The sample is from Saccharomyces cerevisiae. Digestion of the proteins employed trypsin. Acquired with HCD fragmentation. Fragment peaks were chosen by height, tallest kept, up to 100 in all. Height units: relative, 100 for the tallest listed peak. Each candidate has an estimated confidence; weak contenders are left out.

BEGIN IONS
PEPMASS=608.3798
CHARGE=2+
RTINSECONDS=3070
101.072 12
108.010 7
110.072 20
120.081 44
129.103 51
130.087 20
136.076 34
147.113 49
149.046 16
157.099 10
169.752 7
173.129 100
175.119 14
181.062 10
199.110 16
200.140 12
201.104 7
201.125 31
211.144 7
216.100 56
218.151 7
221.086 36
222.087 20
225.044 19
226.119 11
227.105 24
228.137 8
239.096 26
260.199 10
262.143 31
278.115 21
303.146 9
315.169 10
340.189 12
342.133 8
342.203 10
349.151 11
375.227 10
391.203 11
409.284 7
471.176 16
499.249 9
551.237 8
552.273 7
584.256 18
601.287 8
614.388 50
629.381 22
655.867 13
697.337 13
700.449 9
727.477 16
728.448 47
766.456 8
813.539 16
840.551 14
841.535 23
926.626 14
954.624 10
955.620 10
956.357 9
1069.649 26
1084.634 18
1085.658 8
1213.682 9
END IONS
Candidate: YRIPVVLLDK - high, 99%
Modified residues: none
Formula: C58H98N14O14
Calculated mass: 1214.7387 Da
Precursor error: +5.2 ppm
Cleavages seen: 5 of 9
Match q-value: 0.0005
Observed mass: 1214.745 Da
Explained peaks:
- y1, 147.11
- y2, 262.14
- y3, 375.23
- b5, 629.38
- b6, 728.45
- b7, 841.54
- b8, 954.62
- b9, 1069.65
- y1-H2O, 129.10
- y1-NH3, 130.09
- b2-NH3, 303.15
- a7, 813.54
- a8, 926.63
- int. LLD, 342.20
- int. IPVV, 409.28
- Y immonium, 136.08
- b8 13C, 955.62
Likely interfering peptide: SLSQVPEDEILPELKK (3+), giving b2 201.13, y5 614.39, y6 727.48, y9 1084.63, y10 1213.68